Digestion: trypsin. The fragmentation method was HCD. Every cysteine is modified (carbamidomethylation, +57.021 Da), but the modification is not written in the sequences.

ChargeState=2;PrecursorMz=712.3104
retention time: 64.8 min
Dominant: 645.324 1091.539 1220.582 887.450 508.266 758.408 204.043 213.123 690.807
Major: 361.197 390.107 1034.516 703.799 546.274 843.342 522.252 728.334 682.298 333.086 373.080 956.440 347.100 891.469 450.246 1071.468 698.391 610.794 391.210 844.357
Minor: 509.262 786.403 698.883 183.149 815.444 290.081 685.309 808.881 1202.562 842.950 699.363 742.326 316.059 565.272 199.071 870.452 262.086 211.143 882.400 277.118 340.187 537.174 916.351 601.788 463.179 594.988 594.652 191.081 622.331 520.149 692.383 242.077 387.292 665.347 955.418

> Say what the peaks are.
204.04 b1
277.12 internal FE
333.09 b2
361.20 y2
390.11 b3
463.18 internal EGFE
508.27 y3
537.17 b4
546.27 y8(2+)
601.79 y9-H2O(2+)
610.79 y9(2+)
645.32 y4
703.80 precursor-NH3(2+)
758.41 y5
887.45 y6
916.35 b7
1034.52 y7
1091.54 y8
1202.56 y9-H2O
1220.58 y9

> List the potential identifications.
1. (carb)-CEGFELHFWR (prob. 0.99)

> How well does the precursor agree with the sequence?
By calculation the m/z is 712.3142, which means an error of -5.4 ppm.

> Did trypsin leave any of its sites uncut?
Zero missed sites.

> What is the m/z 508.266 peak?
Identity of m/z 508.266: y3 - the last 3 residues (FWR), charge 1+.